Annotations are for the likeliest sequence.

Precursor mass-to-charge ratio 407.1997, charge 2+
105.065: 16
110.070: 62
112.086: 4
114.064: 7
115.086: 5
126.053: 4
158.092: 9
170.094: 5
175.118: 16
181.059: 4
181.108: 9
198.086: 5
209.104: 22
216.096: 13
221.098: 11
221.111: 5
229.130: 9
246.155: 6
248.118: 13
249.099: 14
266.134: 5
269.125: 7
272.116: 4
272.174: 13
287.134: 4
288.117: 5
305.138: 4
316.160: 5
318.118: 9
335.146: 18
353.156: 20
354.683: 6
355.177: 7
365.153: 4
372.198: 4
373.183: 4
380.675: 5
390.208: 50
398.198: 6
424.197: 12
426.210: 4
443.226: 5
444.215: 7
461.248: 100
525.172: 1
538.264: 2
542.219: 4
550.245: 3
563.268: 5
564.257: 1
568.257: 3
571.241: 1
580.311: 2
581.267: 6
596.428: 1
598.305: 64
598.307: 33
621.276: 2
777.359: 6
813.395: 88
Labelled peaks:
immonium H 110.070
immonium R-17 112.086
y1-17 158.092
y1 175.118
int. HA-28 181.108
b2-18 198.086
int. HA 209.104
b2 216.096
y2-17 229.130
y2 246.155
int. AGSA 287.134
y3-17 316.160
b3-18 335.146
b3 353.156
y7-18^2 354.683
y4-18 372.198
y4-17 373.183
y4 390.208
p-18^2 398.198
b4 424.197
y5-17 444.215
y5 461.248
y6 598.305
b7-18 621.276
p 813.395
ID: SQHAGSAR
Probability: 0.99
Modified residues: none
Calculated mass: 812.3889 Da
Precursor error: -5.0 ppm
Explained intensity: 71%
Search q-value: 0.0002
Neutral mass: 812.385 Da
Residues whose order the peaks leave open: S1-Q2, G5-S6

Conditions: Experimental condition: organism: Mycobacterium bovis BCG; medium: Sauton medium; extract: SDS-PAGE gel band, in-gel trypsin digest. Digestion protease: trypsin. The spectra were recorded on TripleTOF 5600.